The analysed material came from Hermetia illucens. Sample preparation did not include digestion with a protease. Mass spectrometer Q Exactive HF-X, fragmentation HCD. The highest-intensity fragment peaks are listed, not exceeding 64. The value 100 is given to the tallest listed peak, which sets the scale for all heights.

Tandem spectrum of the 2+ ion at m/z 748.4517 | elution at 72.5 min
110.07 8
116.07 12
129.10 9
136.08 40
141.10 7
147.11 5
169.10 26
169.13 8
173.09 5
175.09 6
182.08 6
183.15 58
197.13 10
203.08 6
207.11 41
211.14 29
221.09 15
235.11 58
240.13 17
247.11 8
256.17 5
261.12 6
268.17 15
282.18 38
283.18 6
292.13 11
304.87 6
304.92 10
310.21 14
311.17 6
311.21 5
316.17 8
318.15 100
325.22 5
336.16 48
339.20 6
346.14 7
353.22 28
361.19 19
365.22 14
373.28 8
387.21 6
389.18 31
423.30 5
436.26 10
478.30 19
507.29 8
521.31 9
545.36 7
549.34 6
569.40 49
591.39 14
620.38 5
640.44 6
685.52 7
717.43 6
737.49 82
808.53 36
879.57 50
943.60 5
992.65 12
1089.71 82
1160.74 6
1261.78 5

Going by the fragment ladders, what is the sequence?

The precursor ion at m/z 748.4517 carries charge 2+, so its neutral mass is 1494.889 Da.

From the C-terminus, the y series, with water plus one proton (19.018) as its origin:
y1 147.11: +128.09 = K
y3 373.28: +226.17 = tentatively L/I + L/I
y5 569.40: +196.12 = a gap that fits P + V (order open)
y6 640.44: +71.04 = A
y7 737.49: +97.05 = P
y8 808.53: +71.04 = A
y9 879.57: +71.04 = A
y10 992.65: +113.08 = L/I
y11 1089.71: +97.06 = P
y12 1160.74: +71.03 = A
y13 1261.78: +101.04 = T
Final y -> MH+: 234.12 = a gap that fits A + Y, or F + S, or H + P (order open)

b ions: N-terminus first, starting mass one proton (1.007):
b2 235.11: +234.10 = a gap that fits A + Y, or F + S, or H + P (order open)
b3 336.16: +101.05 = T

So far the sequence reads [234.10]TAPLAAPA[196.12][226.17]K, with masses in place of the unread parts. Each L may be isoleucine.

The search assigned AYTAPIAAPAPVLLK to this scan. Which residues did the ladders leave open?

234.10 Da is AY, whose residues add up to 234.100.
196.12 Da is PV, whose residues add up to 196.121.
226.17 Da is LL, whose residues add up to 226.168.
Peptide mass: 1494.881 Da (calculated).

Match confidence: 99%
Peak labels:
  318.15 b3-18
  1089.71 y11
  737.49 y7
  235.11 b2
  183.15 internal PI-28
  879.57 y9
  569.40 y5
  336.16 b3
  207.11 a2
  136.08 immonium Y
  282.18 internal API
  808.53 y8
  389.18 b4-18
  211.14 internal PI
  353.22 internal APIA
  169.10 internal AP
  478.30 internal PAPVL
  240.13 internal AAP
  268.17 internal APV
  365.22 internal PAPV
  310.21 internal PVL
  992.65 y10
  197.13 internal PV
  129.10 y1-18
  521.31 internal PIAAPA
  169.13 internal PV-28
  373.28 y3
  545.36 y11(2+)
  141.10 internal AP-28
  640.44 y6
  1160.74 y12
  311.17 internal AAPA
  1261.78 y13
  147.11 y1
  173.09 internal TA
  256.17 internal IAA
  423.30 internal PVLL